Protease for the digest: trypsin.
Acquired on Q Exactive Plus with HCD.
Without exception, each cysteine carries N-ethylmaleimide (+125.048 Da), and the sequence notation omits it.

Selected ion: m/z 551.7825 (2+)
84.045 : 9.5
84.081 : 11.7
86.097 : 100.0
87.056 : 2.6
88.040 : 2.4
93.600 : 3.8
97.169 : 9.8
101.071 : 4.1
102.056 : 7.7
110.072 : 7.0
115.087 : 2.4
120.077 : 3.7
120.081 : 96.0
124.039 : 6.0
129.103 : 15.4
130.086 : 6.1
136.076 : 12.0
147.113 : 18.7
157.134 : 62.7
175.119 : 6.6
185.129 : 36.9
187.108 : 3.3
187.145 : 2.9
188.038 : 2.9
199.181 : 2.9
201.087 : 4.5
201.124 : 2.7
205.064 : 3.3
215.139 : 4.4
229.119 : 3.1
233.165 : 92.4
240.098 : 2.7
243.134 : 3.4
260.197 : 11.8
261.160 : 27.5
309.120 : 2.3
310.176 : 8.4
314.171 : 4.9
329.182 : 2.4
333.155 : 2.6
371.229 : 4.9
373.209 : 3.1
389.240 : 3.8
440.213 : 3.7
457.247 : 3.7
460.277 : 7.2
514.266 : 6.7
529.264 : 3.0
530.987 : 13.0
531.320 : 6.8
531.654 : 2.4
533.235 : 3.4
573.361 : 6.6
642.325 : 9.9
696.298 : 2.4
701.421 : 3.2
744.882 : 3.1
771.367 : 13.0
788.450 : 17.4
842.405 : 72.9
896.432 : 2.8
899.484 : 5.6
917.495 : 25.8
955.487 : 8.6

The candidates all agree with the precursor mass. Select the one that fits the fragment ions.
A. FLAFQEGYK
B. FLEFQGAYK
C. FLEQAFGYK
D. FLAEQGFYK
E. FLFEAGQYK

D, peptide FLAEQGFYK.

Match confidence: high, 99%
Matched peaks:
| m/z | ion |
|---|---|
| 147.113 | y1 |
| 310.176 | y2 |
| 457.247 | y3 |
| 514.266 | y4 |
| 642.325 | y5 |
| 771.367 | y6 |
| 842.405 | y7 |
| 955.487 | y8 |
| 261.160 | b2 |
| 129.103 | y1-H2O |
| 130.086 | y1-NH3 |
| 233.165 | a2 |
| 157.134 | internal-LA-CO |
| 185.129 | internal-LA |
| 201.087 | internal-AE |
| 314.171 | internal-LAE |
| 333.155 | internal-QGF |
| 84.045 | imm(E-H2O) |
| 84.081 | imm(K-NH3) |
| 86.097 | imm(L/I) |
| 101.071 | imm(Q) |
| 102.056 | imm(E) |
| 120.081 | imm(F) |
| 136.076 | imm(Y) |